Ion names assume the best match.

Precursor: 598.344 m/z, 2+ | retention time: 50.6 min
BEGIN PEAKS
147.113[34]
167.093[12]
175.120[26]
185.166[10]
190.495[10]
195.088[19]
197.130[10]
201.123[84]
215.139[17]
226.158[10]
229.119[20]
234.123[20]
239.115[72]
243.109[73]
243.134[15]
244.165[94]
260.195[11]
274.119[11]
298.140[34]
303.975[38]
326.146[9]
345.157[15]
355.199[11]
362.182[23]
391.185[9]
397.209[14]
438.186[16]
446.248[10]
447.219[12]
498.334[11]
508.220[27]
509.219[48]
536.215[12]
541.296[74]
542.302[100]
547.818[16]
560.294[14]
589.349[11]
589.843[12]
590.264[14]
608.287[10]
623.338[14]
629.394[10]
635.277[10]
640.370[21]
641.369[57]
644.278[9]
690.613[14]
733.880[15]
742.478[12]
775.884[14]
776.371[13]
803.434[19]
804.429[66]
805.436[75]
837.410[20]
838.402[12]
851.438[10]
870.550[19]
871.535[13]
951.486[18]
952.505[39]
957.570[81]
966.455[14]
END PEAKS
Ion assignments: y1 = 175.120 | y5 = 629.394 | y6 = 742.478 | y7 = 870.550 | y8 = 957.570 | y9 2+ = 547.818 | b2 = 239.115 | b3 = 326.146 | p-H2O 2+ = 589.349
Leading candidate: THSQLIIIDR 0.99
Modified residues: none; Elemental formula: C52H90N16O16; Intensity explained: 15%; Bond coverage: 6 of 9; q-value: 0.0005; From protein: Syntaxin-binding protein 3 (STXBP3, A3KMZ0); Species: Bos taurus; Observed mass: 1194.673 Da
Probably mixed in: AGNFYVPAEPK (2+), giving y1 = 147.113 | b3 = 243.109 | y2 = 244.165 | y5 = 541.296 | y6 = 640.370 | y7 = 803.434

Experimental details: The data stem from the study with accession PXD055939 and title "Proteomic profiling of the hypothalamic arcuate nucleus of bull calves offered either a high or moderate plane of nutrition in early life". The biological source of the sample is Bos taurus. The study asks how a high versus moderate plane of nutrition from 2 to 12 weeks of age affects the proteome of the hypothalamic arcuate nucleus in dairy bull calves, in the context of earlier reproductive development. Arcuate nucleus tissue was collected at 12 weeks of age from calves in both diet groups and analysed by label-free proteomics, alongside miRNA and mRNA sequencing. Conditions of this sample: material: hypothalamic arcuate nucleus. The sample was digested using trypsin. MS/MS on Q Exactive HF, fragmentation by HCD.